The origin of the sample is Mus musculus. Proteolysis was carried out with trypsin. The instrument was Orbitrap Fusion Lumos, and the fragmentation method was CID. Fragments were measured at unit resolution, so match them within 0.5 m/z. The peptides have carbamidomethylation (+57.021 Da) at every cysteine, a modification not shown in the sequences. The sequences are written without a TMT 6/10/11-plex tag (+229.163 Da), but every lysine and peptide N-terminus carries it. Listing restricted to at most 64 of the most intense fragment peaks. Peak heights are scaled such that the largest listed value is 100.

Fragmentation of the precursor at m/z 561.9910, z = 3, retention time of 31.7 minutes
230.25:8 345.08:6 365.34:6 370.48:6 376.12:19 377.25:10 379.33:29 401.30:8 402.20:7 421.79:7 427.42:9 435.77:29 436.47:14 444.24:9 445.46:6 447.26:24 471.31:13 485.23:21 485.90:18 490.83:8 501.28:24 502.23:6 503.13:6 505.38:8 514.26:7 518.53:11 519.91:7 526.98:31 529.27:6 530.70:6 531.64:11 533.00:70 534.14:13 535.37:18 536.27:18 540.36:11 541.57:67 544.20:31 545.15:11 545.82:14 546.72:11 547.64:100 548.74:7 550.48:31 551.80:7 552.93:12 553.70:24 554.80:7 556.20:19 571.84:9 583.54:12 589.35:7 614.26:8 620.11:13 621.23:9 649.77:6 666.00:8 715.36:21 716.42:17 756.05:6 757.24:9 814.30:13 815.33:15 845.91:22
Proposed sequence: SDSTHLVTLGGVLR, 99%
PTMs: only the fixed ones
Monoisotopic mass: 1682.9518 Da
Precursor error: -0.4 ppm
Explained intensity: 30%
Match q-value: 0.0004
Species: Mus musculus
Order taken from the database: S1-T4, G11-R14
Peak assignments:
- 379.33: b5^2+
- 435.77: b6^2+
- 444.24: y4
- 485.23: b7^2+
- 501.28: y5
- 502.23: y5 13C
- 526.98: b8-H2O^2+
- 533.00: y10^2+
- 556.20: parent-H2O^3+
- 583.54: y11^2+ or b9-H2O^2+
- 614.26: y6
- 620.11: b4
- 715.36: y7
- 757.24: b5
- 814.30: y8